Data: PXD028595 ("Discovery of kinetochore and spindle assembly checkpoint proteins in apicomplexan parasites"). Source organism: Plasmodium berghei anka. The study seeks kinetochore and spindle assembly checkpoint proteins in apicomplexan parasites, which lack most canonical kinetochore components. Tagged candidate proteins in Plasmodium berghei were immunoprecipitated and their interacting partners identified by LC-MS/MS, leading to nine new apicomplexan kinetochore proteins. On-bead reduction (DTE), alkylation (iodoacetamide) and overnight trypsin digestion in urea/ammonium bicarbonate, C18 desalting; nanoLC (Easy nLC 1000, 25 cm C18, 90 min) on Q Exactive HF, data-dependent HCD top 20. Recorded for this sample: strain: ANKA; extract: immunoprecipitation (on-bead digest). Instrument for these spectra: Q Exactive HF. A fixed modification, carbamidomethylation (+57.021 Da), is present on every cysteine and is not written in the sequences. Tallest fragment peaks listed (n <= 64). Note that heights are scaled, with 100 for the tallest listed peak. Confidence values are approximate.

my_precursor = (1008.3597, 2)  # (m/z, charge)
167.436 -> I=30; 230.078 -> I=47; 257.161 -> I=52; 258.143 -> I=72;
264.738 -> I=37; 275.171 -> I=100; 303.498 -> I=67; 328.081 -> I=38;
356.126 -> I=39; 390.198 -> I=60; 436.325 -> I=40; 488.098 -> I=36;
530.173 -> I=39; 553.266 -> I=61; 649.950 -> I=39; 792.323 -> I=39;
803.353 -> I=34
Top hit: unassigned
Neutral mass: 2014.705 Da